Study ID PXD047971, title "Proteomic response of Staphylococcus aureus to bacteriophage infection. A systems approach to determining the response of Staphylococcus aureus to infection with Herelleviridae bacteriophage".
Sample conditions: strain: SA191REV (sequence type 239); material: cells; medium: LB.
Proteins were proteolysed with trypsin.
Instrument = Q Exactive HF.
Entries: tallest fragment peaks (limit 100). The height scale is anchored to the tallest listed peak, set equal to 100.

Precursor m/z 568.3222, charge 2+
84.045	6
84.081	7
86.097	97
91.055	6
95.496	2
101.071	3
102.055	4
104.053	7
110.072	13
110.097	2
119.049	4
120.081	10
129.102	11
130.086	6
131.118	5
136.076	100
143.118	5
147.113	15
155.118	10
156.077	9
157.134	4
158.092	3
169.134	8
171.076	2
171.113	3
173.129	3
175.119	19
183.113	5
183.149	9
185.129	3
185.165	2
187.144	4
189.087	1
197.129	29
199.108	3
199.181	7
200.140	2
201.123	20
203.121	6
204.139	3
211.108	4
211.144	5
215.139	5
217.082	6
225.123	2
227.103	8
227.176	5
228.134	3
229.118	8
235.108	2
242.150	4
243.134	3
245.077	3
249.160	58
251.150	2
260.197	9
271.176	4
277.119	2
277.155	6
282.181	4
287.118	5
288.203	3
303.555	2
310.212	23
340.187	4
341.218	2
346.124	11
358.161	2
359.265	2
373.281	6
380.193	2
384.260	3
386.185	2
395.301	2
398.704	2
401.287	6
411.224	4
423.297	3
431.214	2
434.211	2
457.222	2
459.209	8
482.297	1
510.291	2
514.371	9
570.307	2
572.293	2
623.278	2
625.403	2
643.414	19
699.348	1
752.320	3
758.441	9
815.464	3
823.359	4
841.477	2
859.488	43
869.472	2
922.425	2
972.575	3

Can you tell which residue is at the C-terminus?
That is arginine (R).

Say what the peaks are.
- 84.045: imm. E-H2O
- 86.097: imm. L/I
- 102.055: imm. E
- 136.076: imm. Y
- 158.092: y1-NH3
- 175.119: y1
- 187.144: internal IT-CO
- 189.087: internal TD-CO
- 197.129: internal IT-H2O
- 199.181: internal IL-CO
- 215.139: internal IT
- 217.082: internal TD
- 225.123: internal EI-H2O
- 227.176: internal IL
- 243.134: internal EI
- 245.077: internal DE
- 249.160: a2
- 271.176: y2-NH3
- 277.155: b2
- 288.203: y2
- 346.124: internal TDE
- 358.161: internal DEI
- 384.260: y3-NH3
- 401.287: y3
- 459.209: internal ITDE
- 514.371: y4
- 625.403: y5-H2O
- 643.414: y5
- 758.441: y6
- 841.477: y7-H2O
- 859.488: y7
- 972.575: y8

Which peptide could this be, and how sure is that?
YITDEILLR
Assignment confidence: 99%
Lower-ranked matches: nothing close

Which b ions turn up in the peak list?
b2.

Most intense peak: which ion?
The signal at m/z 136.076 is annotated imm. Y: the immonium ion of tyrosine.

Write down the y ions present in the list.
y1, y2, y3, y4, y5, y6, y7 and y8.

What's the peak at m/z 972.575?
m/z 972.575, ion y8, the last 8 residues (ITDEILLR), charge 1+.